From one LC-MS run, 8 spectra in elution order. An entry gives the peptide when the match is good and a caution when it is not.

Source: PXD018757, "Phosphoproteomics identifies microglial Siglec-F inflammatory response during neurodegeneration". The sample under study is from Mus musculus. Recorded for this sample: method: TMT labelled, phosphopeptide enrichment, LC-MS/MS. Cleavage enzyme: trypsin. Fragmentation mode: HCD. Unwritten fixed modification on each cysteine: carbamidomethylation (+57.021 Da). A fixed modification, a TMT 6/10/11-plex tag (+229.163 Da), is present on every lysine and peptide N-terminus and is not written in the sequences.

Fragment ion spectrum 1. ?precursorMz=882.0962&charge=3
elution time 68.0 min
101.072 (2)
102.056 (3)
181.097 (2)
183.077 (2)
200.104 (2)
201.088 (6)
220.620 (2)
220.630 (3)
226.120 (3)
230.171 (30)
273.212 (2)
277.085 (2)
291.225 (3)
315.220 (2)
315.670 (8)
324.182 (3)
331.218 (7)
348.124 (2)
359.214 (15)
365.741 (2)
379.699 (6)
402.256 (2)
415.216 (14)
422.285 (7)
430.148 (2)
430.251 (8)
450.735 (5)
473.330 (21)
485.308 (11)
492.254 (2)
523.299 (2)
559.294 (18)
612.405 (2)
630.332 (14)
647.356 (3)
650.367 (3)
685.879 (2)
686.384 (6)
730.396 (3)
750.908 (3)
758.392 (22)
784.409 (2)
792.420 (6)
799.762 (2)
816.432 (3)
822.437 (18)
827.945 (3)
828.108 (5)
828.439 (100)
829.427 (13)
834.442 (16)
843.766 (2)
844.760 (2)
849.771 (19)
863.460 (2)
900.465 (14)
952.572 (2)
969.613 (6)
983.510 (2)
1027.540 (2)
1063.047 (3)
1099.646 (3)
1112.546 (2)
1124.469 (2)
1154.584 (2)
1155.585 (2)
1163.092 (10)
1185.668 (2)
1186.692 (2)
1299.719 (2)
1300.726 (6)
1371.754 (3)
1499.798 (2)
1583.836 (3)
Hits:
1. EAEAQAAM[+15.9949]EANSEGS[+79.9663]LTRPK (prob. 95%)
Elemental formula: C100[13C]8H181N28[15N]2O42PS
Monoisotopic mass: 2643.2617 Da
Neutral mass: 2643.267 Da
Order not shown by the fragments: M8-S15, P19-K20
Fragment matches: 101.072 immonium Q | 102.056 immonium E | 230.171 intact tag | 315.220 y3++ | 331.218 a1+ | 348.124 int. AM[+15.9949]E | 359.214 b1+ | 365.741 y4++ | 402.256 a2+ | 422.285 y5++ | 430.251 b2+ | 473.330 y2+ | 485.308 y7-H3PO4++ | 559.294 b3+ | 612.405 y3-NH3+ | 630.332 b4+ | 650.367 y10-H3PO4++ | 685.879 y11-H3PO4++ | 730.396 a5+ | 758.392 b5+ | 829.427 b6+ | 900.465 b7+ | 969.613 y7-H3PO4+ | 1112.546 b9-CH4SO+ | 1299.719 y10-H3PO4+ | 1499.798 y12-H3PO4+

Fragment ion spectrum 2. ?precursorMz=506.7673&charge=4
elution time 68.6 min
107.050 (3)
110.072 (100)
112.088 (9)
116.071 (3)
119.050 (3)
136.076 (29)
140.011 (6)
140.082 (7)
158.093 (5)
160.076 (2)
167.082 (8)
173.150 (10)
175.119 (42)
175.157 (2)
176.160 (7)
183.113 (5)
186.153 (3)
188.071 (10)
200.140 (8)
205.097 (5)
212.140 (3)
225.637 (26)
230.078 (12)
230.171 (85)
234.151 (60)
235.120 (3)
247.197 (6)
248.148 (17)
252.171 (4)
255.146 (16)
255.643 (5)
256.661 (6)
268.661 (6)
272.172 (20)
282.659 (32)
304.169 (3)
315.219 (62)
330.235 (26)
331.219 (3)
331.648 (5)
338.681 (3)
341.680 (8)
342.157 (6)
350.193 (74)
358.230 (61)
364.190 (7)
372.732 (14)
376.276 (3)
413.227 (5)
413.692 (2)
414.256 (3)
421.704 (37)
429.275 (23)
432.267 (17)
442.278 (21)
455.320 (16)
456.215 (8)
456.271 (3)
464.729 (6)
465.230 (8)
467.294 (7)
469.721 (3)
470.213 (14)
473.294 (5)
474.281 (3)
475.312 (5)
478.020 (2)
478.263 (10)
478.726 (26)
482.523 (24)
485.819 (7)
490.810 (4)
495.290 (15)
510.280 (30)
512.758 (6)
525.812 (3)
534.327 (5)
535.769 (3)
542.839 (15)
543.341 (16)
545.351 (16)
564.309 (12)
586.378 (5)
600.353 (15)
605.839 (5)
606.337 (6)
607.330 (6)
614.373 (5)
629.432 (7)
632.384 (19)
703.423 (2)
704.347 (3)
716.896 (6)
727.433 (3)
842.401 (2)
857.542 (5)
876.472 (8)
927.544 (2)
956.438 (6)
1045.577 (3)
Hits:
1. QHS[+79.9663]YDNILDKPR (prob. 99%)
Elemental formula: C80[13C]8H141N22[15N]2O28P
Monoisotopic mass: 2023.0294 Da
Neutral mass: 2023.040 Da
Order not shown by the fragments: none
Fragment matches: 110.072 immonium H | 112.088 immonium R-NH3 | 136.076 immonium Y | 158.093 y1-NH3+ | 175.119 y1+ | 230.078 int. DN | 230.171 intact tag | 248.148 b2++ | 255.146 y2-NH3+ | 272.172 y2+ | 282.659 b3-H3PO4++ | 315.219 y3++ | 330.235 a1+ | 331.648 b3++ | 358.230 b1+ | 364.190 b4-H3PO4++ | 372.732 y4++ | 421.704 b5-H3PO4++ | 429.275 y5++ | 455.320 int. KP | 467.294 a2+ | 473.294 int. DK | 478.263 b2-NH3+ | 478.726 b6-H3PO4++ | 485.819 y6++ | 495.290 b2+ | 534.327 y7-NH3++ | 542.839 y7++ | 543.341 y7++ isotope | 564.309 b3-H3PO4+ | 586.378 int. LDK | 600.353 y8++ | 629.432 y3+ | 727.433 y4-NH3+ | 842.401 b5-H3PO4+ | 857.542 y5+ | 876.472 b11-H3PO4++ | 956.438 b6-H3PO4+

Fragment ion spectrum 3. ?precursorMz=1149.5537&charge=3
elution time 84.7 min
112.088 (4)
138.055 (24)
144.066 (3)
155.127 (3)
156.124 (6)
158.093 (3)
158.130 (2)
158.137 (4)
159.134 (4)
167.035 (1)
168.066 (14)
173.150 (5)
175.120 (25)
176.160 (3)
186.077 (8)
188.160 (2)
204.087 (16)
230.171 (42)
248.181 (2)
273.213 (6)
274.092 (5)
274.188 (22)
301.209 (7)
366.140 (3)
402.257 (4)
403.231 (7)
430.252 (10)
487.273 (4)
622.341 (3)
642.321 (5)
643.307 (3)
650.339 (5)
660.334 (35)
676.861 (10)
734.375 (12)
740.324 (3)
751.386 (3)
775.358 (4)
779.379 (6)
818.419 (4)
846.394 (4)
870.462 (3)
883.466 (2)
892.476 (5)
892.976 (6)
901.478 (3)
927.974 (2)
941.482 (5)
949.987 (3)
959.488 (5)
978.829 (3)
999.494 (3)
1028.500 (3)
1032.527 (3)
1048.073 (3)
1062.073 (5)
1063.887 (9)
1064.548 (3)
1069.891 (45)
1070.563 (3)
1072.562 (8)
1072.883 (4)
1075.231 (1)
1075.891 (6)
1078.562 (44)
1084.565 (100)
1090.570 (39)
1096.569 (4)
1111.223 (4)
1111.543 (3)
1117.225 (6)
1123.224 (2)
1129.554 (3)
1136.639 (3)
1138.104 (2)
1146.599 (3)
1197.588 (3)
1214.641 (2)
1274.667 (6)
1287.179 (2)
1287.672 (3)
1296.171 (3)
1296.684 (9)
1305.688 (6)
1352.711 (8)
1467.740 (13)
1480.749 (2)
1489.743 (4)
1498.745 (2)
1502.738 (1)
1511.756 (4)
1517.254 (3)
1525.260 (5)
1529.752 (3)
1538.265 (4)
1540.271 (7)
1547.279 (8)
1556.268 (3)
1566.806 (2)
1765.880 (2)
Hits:
1. AEGYEKTDDVS[+79.9663]EKTS[+79.9663]LADQEEVR (prob. 85%)
2. AEGYEKTDDVS[+79.9663]EKT[+79.9663]SLADQEEVR (prob. 10%)
Same sequence; the site is what is uncertain.
Elemental formula: C131[13C]12H233N32[15N]3O58P2
Monoisotopic mass: 3445.6148 Da
Neutral mass: 3445.639 Da
Order not shown by the fragments: T7-D8, S11-S15, Q19-E20
Fragment matches, assuming the first: 112.088 immonium R-NH3 | 158.093 y1-NH3+ | 175.120 y1+ | 230.171 intact tag | 273.213 a1+ | 274.188 y2+ | 301.209 b1+ | 402.257 a2+ | 403.231 y3+ | 430.252 b2+ | 487.273 b3+ | 622.341 a4+ | 642.321 y5-H2O+ | 643.307 y5-NH3+ | 650.339 b4+ | 660.334 y5+ | 676.861 b8++ | 734.375 b9++ | 751.386 a5+ | 775.358 y6+ | 779.379 b5+ | 818.419 b11-H3PO4++ | 846.394 y7+ | 959.488 y8+ | 1028.500 y9-H3PO4+ | 1129.554 y10-H3PO4+ | 1136.639 b6+ | 1352.711 b8+ | 1467.740 b9+ | 1566.806 b10+

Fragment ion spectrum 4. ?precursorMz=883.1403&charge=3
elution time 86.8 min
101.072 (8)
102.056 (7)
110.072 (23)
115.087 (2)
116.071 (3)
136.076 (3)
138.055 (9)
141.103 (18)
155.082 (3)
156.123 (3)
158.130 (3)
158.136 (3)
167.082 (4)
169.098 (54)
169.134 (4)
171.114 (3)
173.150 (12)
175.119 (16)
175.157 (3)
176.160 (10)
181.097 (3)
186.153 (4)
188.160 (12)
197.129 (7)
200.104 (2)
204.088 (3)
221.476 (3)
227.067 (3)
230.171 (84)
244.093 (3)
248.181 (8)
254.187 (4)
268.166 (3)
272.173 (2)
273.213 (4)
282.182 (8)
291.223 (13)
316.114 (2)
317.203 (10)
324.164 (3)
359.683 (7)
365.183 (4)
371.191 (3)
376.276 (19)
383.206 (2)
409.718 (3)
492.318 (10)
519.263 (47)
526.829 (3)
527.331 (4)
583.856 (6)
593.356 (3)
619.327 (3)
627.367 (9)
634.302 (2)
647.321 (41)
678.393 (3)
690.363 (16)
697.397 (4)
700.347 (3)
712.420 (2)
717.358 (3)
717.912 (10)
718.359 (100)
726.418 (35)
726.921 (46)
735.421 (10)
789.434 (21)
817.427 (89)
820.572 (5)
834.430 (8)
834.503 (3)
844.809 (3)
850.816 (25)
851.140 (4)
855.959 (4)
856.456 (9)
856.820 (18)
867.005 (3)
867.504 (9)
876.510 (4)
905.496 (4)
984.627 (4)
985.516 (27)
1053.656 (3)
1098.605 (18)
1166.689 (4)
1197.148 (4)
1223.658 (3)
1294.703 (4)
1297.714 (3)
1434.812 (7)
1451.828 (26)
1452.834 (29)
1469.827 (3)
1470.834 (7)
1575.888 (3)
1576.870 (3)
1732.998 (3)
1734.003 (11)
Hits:
1. SSDQAVPAIPTSNS[+79.9663]YSKK (prob. 98%)
Elemental formula: C104[13C]12H191N25[15N]3O39P
Monoisotopic mass: 2646.3874 Da
Neutral mass: 2646.399 Da
Order not shown by the fragments: S2-D3, P7-A8, P10-S14, S16-K17
Fragment matches: 101.072 immonium Q | 136.076 immonium Y | 141.103 int. PA-CO | 169.098 int. PA | 169.134 int. VP-CO | 171.114 int. AV | 197.129 int. VP | 200.104 int. QA | 230.171 intact tag | 244.093 int. DQ | 268.166 int. AVP | 282.182 int. PAI | 317.203 b1+ | 376.276 y1+ | 492.318 y4++ | 519.263 b3+ | 526.829 y5-H3PO4++ | 583.856 y6-H3PO4++ | 619.327 a4+ | 627.367 y7-H3PO4++ | 647.321 b4+ | 690.363 a5+ | 700.347 b5-H2O+ | 718.359 b5+ | 726.418 y9-H3PO4++ | 726.921 y9-H3PO4++ isotope | 789.434 a6+ | 817.427 b6+ | 820.572 y3+ | 867.005 y12-H3PO4++ | 985.516 b8+ | 1098.605 b9+ | 1166.689 y6-H3PO4+ | 1451.828 y9-H3PO4+ | 1452.834 y9-H3PO4+ isotope | 1732.998 y12-H3PO4+

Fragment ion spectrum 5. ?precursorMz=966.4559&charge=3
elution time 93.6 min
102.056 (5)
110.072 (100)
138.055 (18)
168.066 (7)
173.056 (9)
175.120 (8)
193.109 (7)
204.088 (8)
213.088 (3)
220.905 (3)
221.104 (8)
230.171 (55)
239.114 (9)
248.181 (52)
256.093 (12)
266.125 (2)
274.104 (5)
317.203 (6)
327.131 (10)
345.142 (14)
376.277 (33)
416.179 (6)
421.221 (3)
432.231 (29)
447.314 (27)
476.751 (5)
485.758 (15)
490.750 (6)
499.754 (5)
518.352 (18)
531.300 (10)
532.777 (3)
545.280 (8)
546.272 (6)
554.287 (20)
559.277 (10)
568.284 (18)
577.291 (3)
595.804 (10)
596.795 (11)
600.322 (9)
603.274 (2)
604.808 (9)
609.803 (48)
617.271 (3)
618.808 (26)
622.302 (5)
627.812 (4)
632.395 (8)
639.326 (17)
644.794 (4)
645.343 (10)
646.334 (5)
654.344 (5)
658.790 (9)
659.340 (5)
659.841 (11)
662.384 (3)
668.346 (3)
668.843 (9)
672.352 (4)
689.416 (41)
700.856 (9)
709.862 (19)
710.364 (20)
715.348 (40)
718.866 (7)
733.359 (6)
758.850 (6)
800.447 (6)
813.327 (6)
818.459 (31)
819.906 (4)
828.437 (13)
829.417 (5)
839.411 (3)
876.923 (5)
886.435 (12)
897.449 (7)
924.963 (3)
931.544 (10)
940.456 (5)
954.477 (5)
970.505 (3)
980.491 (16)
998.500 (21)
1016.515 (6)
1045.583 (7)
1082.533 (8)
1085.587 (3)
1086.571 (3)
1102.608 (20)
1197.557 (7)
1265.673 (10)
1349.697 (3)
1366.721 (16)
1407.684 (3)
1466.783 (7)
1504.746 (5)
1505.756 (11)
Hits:
1. SDVS[+79.9663]DISTHT[+79.9663]VTYGNIEGNAAK (prob. 60%)
2. SDVSDIS[+79.9663]THT[+79.9663]VTYGNIEGNAAK (prob. 10%)
3. SDVS[+79.9663]DISTHTVT[+79.9663]YGNIEGNAAK (prob. 10%)
4. SDVS[+79.9663]DIST[+79.9663]HTVTYGNIEGNAAK (prob. 5%)
Same sequence; the site is what is uncertain.
Neutral mass: 2896.346 Da
Fragment matches, assuming the first: 102.056 immonium E | 110.072 immonium H | 230.171 intact tag | 317.203 b1+ | 376.277 y1+ | 432.231 b2+ | 447.314 y2+ | 518.352 y3+ | 531.300 b3+ | 577.291 b9-H3PO4++ | 600.322 b4-H3PO4+ | 617.271 b9-H2O++ | 632.395 y4+ | 689.416 y5+ | 715.348 b5-H3PO4+ | 800.447 y6-H2O+ | 813.327 b5+ | 818.459 y6+ | 828.437 b6-H3PO4+ | 931.544 y7+ | 1016.515 b8-H3PO4+ | 1045.583 y8+ | 1085.587 y9-NH3+ | 1102.608 y9+ | 1265.673 y10+ | 1349.697 y11-NH3+ | 1366.721 y11+

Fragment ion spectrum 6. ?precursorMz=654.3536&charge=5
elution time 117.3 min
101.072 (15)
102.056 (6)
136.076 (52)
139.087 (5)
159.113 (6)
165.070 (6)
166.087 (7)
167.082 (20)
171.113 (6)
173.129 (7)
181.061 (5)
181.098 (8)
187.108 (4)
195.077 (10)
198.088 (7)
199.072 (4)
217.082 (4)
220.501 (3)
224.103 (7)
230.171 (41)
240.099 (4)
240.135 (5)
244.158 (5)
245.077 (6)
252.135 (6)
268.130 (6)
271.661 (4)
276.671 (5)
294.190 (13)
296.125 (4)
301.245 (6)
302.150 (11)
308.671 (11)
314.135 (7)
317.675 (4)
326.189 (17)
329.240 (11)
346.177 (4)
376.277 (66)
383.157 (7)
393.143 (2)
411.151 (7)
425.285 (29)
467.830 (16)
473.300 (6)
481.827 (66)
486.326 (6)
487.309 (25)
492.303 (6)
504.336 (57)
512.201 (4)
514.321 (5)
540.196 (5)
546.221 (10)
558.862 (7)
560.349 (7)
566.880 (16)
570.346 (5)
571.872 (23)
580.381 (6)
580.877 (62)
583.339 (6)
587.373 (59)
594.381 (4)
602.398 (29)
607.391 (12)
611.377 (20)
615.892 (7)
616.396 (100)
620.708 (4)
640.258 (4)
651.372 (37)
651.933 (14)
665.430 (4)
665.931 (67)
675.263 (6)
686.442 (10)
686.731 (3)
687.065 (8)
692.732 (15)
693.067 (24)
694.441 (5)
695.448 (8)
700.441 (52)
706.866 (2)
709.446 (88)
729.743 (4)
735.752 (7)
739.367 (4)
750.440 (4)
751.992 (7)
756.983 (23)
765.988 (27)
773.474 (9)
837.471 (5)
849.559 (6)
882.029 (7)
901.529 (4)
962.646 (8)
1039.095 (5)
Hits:
1. VYKLPTAVSLYS[+79.9663]PTDEQSVM[+15.9949]QK (prob. 60%)
2. VYKLPTAVS[+79.9663]LYSPTDEQSVM[+15.9949]QK (prob. 20%)
3. VYKLPTAVSLY[+79.9663]SPTDEQSVM[+15.9949]QK (prob. 15%)
Same sequence; the site is what is uncertain.
Neutral mass: 3266.732 Da
Fragment matches, assuming the first: 101.072 immonium Q | 102.056 immonium E | 136.076 immonium Y | 159.113 int. VS-CO | 171.113 int. AV | 187.108 int. VS | 199.072 int. TD-H2O | 217.082 int. TD | 230.171 intact tag | 244.158 y2-NH3++ | 245.077 int. DE | 294.190 y3-CH4SO++ | 296.125 int. PTD-H2O | 301.245 a1+ | 314.135 int. PTD | 317.675 y3-NH3++ | 326.189 y3++ | 329.240 b1+ | 376.277 y1+ | 425.285 b3++ | 481.827 b4++ | 486.326 y2-H2O+ | 487.309 y2-NH3+ | 492.303 b2+ | 504.336 y2+ | 571.872 b6-H2O++ | 580.877 b6++ | 587.373 y3-CH4SO+ | 607.391 b7-H2O++ | 616.396 b7++ | 651.372 y3+ | 665.931 b8++ | 686.442 y4-CH4SO+ | 700.441 b9-H2O++ | 709.446 b9++ | 750.440 y4+ | 756.983 b10-H2O++ | 765.988 b10++ | 773.474 y5-CH4SO+ | 837.471 y5+ | 849.559 b3+ | 882.029 b12-H3PO4++ | 901.529 y6-CH4SO+ | 962.646 b4+

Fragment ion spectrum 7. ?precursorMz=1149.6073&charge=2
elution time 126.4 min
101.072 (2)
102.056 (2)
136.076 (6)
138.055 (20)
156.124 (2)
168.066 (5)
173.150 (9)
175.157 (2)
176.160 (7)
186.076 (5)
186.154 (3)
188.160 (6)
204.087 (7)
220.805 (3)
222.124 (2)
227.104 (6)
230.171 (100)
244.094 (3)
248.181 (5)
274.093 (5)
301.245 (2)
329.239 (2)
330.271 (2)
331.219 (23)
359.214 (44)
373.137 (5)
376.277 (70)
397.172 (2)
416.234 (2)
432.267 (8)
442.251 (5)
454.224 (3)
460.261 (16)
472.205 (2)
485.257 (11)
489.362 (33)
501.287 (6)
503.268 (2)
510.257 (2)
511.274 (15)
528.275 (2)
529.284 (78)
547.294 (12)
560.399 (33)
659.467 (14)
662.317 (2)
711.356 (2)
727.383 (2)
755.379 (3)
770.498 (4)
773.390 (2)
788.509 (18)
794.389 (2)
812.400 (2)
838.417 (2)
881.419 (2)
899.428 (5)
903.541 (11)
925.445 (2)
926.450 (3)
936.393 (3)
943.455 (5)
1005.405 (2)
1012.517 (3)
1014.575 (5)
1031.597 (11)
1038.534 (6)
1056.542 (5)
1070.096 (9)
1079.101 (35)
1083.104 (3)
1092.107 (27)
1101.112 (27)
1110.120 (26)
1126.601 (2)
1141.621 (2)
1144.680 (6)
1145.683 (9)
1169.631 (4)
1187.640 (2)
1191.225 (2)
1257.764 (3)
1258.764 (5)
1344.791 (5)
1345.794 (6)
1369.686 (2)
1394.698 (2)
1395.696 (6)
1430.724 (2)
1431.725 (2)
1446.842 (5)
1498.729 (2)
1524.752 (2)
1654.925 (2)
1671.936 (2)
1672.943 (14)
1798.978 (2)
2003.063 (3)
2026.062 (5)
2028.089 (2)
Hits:
1. ETSPET[+79.9663]SLIQDEVALK (prob. 70%)
2. ETS[+79.9663]PETSLIQDEVALK (prob. 25%)
Same sequence; the site is what is uncertain.
Neutral mass: 2297.200 Da
Fragment matches, assuming the first: 101.072 immonium Q | 102.056 immonium E | 227.104 int. PE | 230.171 intact tag | 244.094 int. QD | 331.219 a1+ | 359.214 b1+ | 373.137 int. QDE | 376.277 y1+ | 432.267 a2+ | 442.251 b2-H2O+ | 460.261 b2+ | 472.205 int. QDEV | 489.362 y2+ | 529.284 b3-H2O+ | 547.294 b3+ | 560.399 y3+ | 659.467 y4+ | 755.379 b5-H2O+ | 770.498 y5-H2O+ | 773.390 b5+ | 788.509 y5+ | 903.541 y6+ | 936.393 b6-H2O+ | 943.455 b7-H3PO4+ | 1014.575 y7-NH3+ | 1031.597 y7+ | 1056.542 b8-H3PO4+ | 1144.680 y8+ | 1169.631 b9-H3PO4+ | 1257.764 y9+ | 1344.791 y10+ | 1345.794 y10+ isotope

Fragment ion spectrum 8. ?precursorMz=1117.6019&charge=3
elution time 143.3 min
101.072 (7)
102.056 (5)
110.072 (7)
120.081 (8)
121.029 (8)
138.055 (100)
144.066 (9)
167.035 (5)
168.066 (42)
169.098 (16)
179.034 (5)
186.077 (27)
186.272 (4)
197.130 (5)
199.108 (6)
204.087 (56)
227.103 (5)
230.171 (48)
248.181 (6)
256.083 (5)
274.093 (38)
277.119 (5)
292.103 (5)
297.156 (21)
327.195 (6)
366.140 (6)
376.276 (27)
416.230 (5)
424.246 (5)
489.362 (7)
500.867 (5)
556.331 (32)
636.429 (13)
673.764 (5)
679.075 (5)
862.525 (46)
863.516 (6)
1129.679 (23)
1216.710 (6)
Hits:
1. VSAS[+79.9663]PPPVTASTPAQFTSVSPAVPEFLK (prob. 80%)
2. VS[+79.9663]ASPPPVTASTPAQFTSVSPAVPEFLK (prob. 5%)
Same sequence; the site is what is uncertain.
Neutral mass: 3349.784 Da
Fragment matches, assuming the first: 101.072 immonium Q | 102.056 immonium E | 120.081 immonium F | 230.171 intact tag | 297.156 int. PAQ | 376.276 y1+ | 489.362 y2+ | 556.331 b4-H3PO4+ | 636.429 y3+ | 862.525 y5+ | 1129.679 y8+ | 1216.710 y9+